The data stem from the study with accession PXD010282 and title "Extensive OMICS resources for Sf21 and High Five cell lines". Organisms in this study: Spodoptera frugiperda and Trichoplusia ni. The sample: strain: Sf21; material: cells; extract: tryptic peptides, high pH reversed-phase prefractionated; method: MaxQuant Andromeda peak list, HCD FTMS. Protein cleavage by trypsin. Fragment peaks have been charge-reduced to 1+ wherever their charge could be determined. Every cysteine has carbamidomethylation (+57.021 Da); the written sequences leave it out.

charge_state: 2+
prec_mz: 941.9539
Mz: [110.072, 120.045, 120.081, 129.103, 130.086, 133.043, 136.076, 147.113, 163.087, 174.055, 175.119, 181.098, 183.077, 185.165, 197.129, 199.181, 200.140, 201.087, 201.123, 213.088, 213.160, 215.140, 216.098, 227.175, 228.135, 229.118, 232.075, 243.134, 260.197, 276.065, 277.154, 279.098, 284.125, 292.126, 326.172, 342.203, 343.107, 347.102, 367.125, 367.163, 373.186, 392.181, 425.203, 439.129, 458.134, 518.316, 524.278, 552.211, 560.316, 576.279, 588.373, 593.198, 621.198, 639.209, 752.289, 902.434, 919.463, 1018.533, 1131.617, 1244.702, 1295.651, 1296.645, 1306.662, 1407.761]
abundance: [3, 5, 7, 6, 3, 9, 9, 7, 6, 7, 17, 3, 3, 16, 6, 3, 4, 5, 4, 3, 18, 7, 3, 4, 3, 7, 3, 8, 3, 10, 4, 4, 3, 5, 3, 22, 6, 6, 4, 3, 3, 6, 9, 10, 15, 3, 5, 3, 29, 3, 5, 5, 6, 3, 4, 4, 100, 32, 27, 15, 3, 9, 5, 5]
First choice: EACDYLLVPFDANTVR - high, 99%
Molecular formula: C83H127N21O27S | Monoisotopic mass: 1881.8931 Da | Explained intensity: 71% | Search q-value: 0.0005 | Neutral mass: 1881.893 Da | Order taken from the database: E1-A2, C3-D4, P9-D11, A12-V15
Peak assignments: 120.081 = immonium F, 133.043 = immonium C(cam), 136.076 = immonium Y, 175.119 = y(1), 183.077 = b(2)-H2O, 185.165 = LV-CO internal, 197.129 = VP internal, 199.181 = LL-CO internal, 201.087 = b(2), 201.123 = TV internal, 213.160 = LV internal, 216.098 = NT internal, 227.175 = LL internal, 232.075 = AC internal, 276.065 = CD internal, 277.154 = YL internal, 279.098 = DY internal, 343.107 = b(3)-H2O, 347.102 = ACD internal, 392.181 = DYL internal, 439.129 = CDY internal, 458.134 = b(4)-H2O, 552.211 = CDYL internal, 560.316 = y(5), 621.198 = b(5)-H2O, 639.209 = b(5), 752.289 = b(6), 902.434 = y(8)-NH3, 919.463 = y(8), 1018.533 = y(9), 1131.617 = y(10), 1244.702 = y(11), 1407.761 = y(12)